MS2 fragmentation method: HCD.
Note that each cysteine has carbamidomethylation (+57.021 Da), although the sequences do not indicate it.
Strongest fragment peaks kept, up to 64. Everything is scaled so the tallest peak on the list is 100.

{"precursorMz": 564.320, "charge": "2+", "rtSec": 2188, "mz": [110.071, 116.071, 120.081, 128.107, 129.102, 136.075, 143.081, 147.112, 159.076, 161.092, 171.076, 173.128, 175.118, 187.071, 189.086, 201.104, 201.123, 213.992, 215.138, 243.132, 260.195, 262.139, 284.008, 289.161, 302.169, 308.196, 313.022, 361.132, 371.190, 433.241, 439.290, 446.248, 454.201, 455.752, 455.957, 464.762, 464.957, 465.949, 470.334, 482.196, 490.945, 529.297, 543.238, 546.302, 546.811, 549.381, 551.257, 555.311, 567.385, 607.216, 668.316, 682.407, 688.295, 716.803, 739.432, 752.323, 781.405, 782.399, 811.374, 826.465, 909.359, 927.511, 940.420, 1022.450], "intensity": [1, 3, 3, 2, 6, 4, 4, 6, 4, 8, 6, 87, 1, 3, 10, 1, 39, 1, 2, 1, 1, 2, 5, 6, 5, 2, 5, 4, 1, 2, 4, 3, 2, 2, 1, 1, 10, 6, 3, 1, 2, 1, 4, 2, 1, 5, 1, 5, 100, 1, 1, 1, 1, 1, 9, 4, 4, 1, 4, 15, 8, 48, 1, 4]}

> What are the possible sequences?
1. TVTSGDPPLLK	99%

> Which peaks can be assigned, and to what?
129.10 = y1-H2O, 147.11 = y1, 161.09 = internal TS-CO, 171.08 = internal TS-H2O, 173.13 = a2, 189.09 = internal TS, 201.12 = b2, 260.20 = y2, 302.17 = b3, 308.20 = internal PPL, 361.13 = internal TSGD, 371.19 = b4-H2O, 470.33 = y4, 543.24 = b6-H2O, 555.31 = precursor-H2O 2+, 567.39 = y5, 682.41 = y6, 739.43 = y7, 826.47 = y8, 927.51 = y9

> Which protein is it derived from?
Protein phosphatase 1 regulatory inhibitor subunit 16B (PPP1R16B, Q96T49), residues 538 to 548.

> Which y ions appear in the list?
y1, y2, y4, y5, y6, y7, y8 and y9.